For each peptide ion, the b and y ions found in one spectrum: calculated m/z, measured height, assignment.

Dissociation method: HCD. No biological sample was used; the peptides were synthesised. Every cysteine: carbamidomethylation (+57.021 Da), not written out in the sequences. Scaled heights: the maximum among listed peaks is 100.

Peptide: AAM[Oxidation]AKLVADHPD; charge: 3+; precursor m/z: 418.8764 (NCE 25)
134.045 3 y1
143.081 26 b2
231.098 62 y2
245.128 2 b5^2+
277.614 5 y5^2+
290.117 12 b3
327.148 6 y6^2+
351.204 3 b7^2+
361.154 10 b4
368.156 10 y3
447.738 5 y8^2+
483.183 11 y4
483.256 18 y9^2+
489.249 9 b5
554.221 64 y5
556.774 100 y10^2+
561.292 2 b11^2+
592.292 61 y11^2+
602.333 26 b6
653.289 27 y6
701.401 4 b7
766.373 16 y7
887.466 4 b9
894.468 2 y8
965.505 3 y9

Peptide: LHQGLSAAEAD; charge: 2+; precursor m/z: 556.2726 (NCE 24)
134.045 44 y1
205.082 100 y2
251.150 4 b2
334.124 8 y3
354.195 6 b7^2+
389.714 23 b8^2+
405.162 7 y4
454.235 79 b9^2+
489.754 54 b10^2+
549.314 11 b5
636.346 9 b6
707.383 19 b7
778.421 40 b8
907.463 88 b9
978.500 14 b10

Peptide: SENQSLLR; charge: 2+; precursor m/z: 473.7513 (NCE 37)
175.119 100 y1
217.082 32 b2
288.203 21 y2
331.125 6 b3
401.287 19 y3
488.319 51 y4
616.378 28 y5
730.421 68 y6
859.463 2 y7

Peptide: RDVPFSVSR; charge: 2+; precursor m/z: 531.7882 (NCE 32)
175.119 100 y1
234.632 2 b4^2+
262.151 8 y2
272.135 65 b2
346.690 10 y6^2+
351.682 3 b6^2+
361.219 3 y3
371.204 28 b3
396.224 3 y7^2+
448.251 9 y4
595.320 6 y5
615.325 25 b5
692.373 87 y6
702.357 43 b6
791.441 76 y7
801.425 35 b7
888.457 30 b8
906.468 56 y8

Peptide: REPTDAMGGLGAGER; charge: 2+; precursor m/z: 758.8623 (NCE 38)
175.119 100 y1
286.151 41 b2
599.278 73 b5
670.315 15 b6
716.369 22 y8
847.409 16 y9
858.377 21 b8
915.399 27 b9
918.446 94 y10
1033.473 13 y11
1231.574 57 y13
1342.606 12 b14

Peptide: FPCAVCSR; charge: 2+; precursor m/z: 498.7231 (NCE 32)
175.119 13 y1
245.128 7 b2
262.151 2 y2
376.663 5 y6^2+
405.159 6 b3
422.182 11 y3
425.189 100 y7^2+
476.196 1 b4
521.250 16 y4
592.287 38 y5
735.295 2 b6
752.318 60 y6
849.371 14 y7

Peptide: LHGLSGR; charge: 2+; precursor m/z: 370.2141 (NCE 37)
175.119 35 y1
232.140 3 y2
251.150 25 b2
313.672 31 y6^2+
319.172 6 y3
432.257 12 y4
489.278 100 y5

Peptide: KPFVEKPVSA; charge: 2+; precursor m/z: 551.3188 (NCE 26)
177.087 23 y2
226.155 31 b2
276.155 1 y3
373.208 27 y4
413.745 6 b7^2+
438.745 1 y8^2+
463.279 77 b8^2+
472.292 15 b4
487.271 100 y9^2+
501.303 11 y5
506.795 31 b9^2+
601.334 32 b5
630.346 17 y6
729.414 52 y7
729.429 52 b6
826.482 2 b7
876.483 48 y8
925.551 19 b8
973.535 75 y9

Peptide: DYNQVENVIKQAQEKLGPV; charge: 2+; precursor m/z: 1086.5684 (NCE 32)
215.139 89 y2
272.160 34 y3
279.098 36 b2
385.245 14 y4
393.140 42 b3
513.340 55 y5
521.199 100 b4
549.319 2 y10^2+
620.267 64 b5
642.382 27 y6
655.396 2 y12^2+
666.333 4 b11^2+
701.852 6 b12^2+
712.417 8 y13^2+
749.310 20 b6
765.881 4 b13^2+
770.441 17 y7
776.938 14 y14^2+
826.473 46 y15^2+
830.402 9 b14^2+
841.478 28 y8
863.353 15 b7
890.502 13 y16^2+
894.450 8 b15^2+
947.523 19 y17^2+
950.992 83 b16^2+
962.421 55 b8
969.536 20 y9
979.503 50 b17^2+
1028.029 4 b18^2+
1029.055 13 y18^2+
1075.505 17 b9
1097.631 46 y10
1210.715 29 y11
1309.784 6 y12
1331.659 8 b11
1402.696 6 b12
1423.827 7 y13
1530.755 2 b13
1552.869 3 y14

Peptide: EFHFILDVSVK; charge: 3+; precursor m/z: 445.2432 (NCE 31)
147.113 46 y1
246.181 28 y2
333.213 59 y3
414.177 44 b3
432.282 48 y4
529.306 4 y9^2+
547.309 100 y5
561.246 32 b4
660.393 35 y6
674.330 20 b5
902.441 3 b7

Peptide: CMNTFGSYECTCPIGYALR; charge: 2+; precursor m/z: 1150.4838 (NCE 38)
175.119 56 y1
292.078 64 b2
359.240 19 y3
406.121 50 b3
522.303 11 y4
579.325 67 y5
789.462 100 y7
949.492 40 y8
1050.540 19 y9
1210.571 78 y10
1339.613 45 y11
1502.677 18 y12
1646.730 39 y14

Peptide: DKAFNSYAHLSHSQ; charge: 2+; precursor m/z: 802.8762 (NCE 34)
147.076 49 y1
234.108 33 y2
244.129 93 b2
315.166 100 b3
371.167 73 y3
458.199 74 y4
462.235 36 b4
515.241 13 y9^2+
571.283 49 y5
617.796 10 b11^2+
645.797 10 y11^2+
663.310 17 b6
681.315 32 y12^2+
686.326 27 b12^2+
708.342 66 y6
729.842 15 b13^2+
745.363 28 y13^2+
779.379 52 y7
942.443 32 y8
1029.475 51 y9
1034.469 27 b9
1143.518 44 y10
1147.553 35 b10
1234.585 14 b11
1290.586 28 y11
1361.623 22 y12

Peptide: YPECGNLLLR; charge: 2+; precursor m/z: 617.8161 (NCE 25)
175.119 6 y1
261.123 9 b2
288.203 4 y2
390.166 7 b3
401.287 4 y3
423.237 1 y7^2+
487.758 4 y8^2+
514.371 2 y4
536.284 100 y9^2+
550.197 3 b4
628.414 2 y5
685.436 10 y6
845.466 13 y7
947.429 1 b8
974.509 15 y8
1060.513 1 b9
1071.562 4 y9